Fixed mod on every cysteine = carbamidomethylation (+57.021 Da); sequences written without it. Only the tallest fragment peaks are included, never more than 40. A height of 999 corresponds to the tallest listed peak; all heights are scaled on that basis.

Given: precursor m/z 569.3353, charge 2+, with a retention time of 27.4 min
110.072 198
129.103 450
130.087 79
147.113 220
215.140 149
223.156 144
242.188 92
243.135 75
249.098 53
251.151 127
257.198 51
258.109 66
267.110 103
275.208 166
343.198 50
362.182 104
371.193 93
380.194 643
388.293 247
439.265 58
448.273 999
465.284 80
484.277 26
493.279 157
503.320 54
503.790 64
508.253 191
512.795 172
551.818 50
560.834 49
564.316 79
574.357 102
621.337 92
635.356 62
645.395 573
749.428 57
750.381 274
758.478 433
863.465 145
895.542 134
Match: LEHIAADIKK (very strong)
Chemical formula: C51H88N14O15
Precursor mass error: +0.6 ppm
Observed mass: 1136.656 Da
Stretches of unproven order: none
Assigned peaks:
110.072 198 immonium H
129.103 450 y1-H2O
130.087 79 y1-NH3
147.113 220 y1
215.140 149 a2
223.156 144 HI-CO internal
242.188 92 IK internal
243.135 75 b2
249.098 53 EH-H2O internal
251.151 127 HI internal
257.198 51 y2-H2O
258.109 66 AAD internal
267.110 103 EH internal
275.208 166 y2
343.198 50 unknown
362.182 104 b3-H2O
371.193 93 IAAD internal
380.194 643 b3
388.293 247 y3
439.265 58 y8-H2O(2+)
448.273 999 y8(2+)
465.284 80 a4
484.277 26 unknown
493.279 157 b4
503.320 54 y4
503.790 64 y9-H2O(2+)
508.253 191 unknown
512.795 172 y9(2+)
551.818 50 unknown
560.834 49 unknown
564.316 79 b5
574.357 102 y5
621.337 92 unknown
635.356 62 b6
645.395 573 y6
749.428 57 unknown
750.381 274 b7
758.478 433 y7
863.465 145 b8
895.542 134 y8

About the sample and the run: The analysed material came from Homo sapiens. Cleavage enzyme: trypsin. Ion dissociation was performed by HCD.